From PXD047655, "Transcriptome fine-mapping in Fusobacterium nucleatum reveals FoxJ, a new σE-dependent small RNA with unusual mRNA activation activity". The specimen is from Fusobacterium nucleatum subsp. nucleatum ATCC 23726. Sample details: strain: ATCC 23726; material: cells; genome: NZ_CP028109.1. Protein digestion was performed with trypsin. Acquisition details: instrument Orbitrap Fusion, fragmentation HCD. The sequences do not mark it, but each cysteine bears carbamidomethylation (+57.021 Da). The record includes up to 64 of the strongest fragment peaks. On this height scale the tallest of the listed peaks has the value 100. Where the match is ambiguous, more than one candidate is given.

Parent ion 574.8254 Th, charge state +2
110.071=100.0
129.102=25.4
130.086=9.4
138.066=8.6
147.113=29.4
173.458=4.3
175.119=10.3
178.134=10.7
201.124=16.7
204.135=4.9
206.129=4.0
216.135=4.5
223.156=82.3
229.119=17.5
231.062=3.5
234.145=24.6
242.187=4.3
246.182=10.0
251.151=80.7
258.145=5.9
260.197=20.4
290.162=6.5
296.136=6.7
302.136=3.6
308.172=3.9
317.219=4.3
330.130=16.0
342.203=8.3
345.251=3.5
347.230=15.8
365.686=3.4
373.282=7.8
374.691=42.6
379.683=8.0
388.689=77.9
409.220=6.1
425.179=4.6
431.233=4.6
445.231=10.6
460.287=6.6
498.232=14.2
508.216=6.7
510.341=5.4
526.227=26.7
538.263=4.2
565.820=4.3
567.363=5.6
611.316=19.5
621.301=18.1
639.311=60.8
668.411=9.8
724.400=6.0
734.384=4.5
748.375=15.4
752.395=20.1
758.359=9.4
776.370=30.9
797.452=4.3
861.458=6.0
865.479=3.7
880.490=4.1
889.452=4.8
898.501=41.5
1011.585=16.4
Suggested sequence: HLTETGHILK (0.99)
Formula: C51H85N15O15
Matched intensity: 69%
Protein's organism: Fusobacterium nucleatum
Order taken from the database: none
Assigned peaks: immonium H 110.071 | a2 223.156 | b2 251.151 | b7^2+ 388.689 | b6 639.311 | y8 898.501 | b7 776.370 | y1 147.113 | y1-18 129.102 | y2 260.197 | a6 611.316 | b6-18 621.301 | y9 1011.585 | a7 748.375 | b8^2+ 445.231 | y6 668.411 | y1-17 130.086 | b7-18 758.359 | b7-18^2+ 379.683 | y3 373.282 | int TGH 296.136 | int TGHI 409.220 | a8 861.458 | y5 567.363 | y4 510.341 | b8 889.452 | int ETGH 425.179 | parent-18^2+ 565.820 | y7 797.452 | y2-18 242.187 | y8-18 880.490 | int GHI 308.172